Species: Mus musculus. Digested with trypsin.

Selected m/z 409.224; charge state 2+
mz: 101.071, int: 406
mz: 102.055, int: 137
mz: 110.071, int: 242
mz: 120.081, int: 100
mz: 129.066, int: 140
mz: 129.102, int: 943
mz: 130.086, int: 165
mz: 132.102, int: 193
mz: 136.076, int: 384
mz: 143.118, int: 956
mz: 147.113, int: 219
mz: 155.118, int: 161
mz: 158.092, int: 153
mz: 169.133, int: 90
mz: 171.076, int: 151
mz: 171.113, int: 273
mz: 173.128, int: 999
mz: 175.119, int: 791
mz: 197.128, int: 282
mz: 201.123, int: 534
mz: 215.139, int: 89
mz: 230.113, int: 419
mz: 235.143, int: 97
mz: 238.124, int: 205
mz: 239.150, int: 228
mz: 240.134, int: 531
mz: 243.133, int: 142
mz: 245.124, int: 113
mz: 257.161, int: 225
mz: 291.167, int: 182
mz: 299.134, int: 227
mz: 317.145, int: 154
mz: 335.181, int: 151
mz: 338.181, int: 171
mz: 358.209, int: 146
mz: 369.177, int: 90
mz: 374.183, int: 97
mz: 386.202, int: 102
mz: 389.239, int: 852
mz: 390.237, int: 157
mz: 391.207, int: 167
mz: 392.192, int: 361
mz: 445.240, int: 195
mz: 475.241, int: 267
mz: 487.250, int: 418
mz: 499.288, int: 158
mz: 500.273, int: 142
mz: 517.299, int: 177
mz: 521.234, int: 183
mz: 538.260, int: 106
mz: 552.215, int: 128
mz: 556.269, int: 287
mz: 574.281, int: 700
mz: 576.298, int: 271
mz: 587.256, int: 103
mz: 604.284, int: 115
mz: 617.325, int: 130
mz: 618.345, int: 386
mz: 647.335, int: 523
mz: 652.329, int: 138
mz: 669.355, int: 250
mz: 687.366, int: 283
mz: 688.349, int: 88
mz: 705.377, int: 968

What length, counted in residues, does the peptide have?
9 amino acid residues.

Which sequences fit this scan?
GLAGEVGSK
Probability correct: 99%
Not ruled out: none

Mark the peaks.
  143.118 a2
  129.102 y1-H2O
  647.335 y7
  171.113 b2
  576.298 y6
  147.113 y1
  291.167 y3
  130.086 y1-NH3
  390.237 y4
  102.055 imm E

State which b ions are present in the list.
b2.

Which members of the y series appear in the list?
y1, y3, y4, y6 and y7.

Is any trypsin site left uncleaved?
None were missed.

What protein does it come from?
Collagen alpha-2(VI) chain (Col6a2, Q02788), residues 469 to 477.